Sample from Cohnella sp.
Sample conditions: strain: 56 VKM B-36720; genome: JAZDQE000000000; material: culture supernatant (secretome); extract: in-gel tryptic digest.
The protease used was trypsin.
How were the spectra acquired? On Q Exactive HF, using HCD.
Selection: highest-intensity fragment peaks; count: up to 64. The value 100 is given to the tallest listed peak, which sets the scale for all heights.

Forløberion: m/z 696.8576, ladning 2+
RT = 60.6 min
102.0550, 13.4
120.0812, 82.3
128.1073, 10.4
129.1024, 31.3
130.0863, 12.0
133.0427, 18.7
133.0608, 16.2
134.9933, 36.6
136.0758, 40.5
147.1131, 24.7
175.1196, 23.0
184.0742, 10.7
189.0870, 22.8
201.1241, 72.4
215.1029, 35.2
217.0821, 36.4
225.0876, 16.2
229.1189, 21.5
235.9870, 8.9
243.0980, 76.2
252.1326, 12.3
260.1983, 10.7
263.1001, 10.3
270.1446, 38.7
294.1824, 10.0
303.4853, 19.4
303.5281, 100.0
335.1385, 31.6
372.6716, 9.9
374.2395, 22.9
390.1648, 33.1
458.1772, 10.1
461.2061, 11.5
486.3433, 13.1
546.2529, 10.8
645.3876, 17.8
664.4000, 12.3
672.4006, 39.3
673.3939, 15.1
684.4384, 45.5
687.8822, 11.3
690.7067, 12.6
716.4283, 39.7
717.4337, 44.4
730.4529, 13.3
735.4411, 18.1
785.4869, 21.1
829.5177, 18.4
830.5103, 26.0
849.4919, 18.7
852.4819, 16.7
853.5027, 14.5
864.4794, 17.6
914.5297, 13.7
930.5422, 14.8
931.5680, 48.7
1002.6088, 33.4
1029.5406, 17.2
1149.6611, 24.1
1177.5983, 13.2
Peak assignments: 175.1196 y1 +R, 486.3433 y4 +VLV, 672.4006 y6 +AD, 785.4869 y7 +I, 914.5297 y8 +E, 1029.5406 y9 +D, 217.0821 b2 +SE, 189.0870 a2, 102.0550 Imm-E, 120.0812 Imm-F
Possible sequences:
1) SEFDEIADVLVR (confidence 0.99)
Mods: none
Matched intensity: 19%
Bond coverage: 7 of 11
Protein match: Helix-turn-helix domain-containing protein (KB449_16855, A0ABT6TII0)
Location: 80-91
Measured neutral mass: 1391.701 Da
Residues the ladder does not order: S1-E2, A7-D8, V9-V11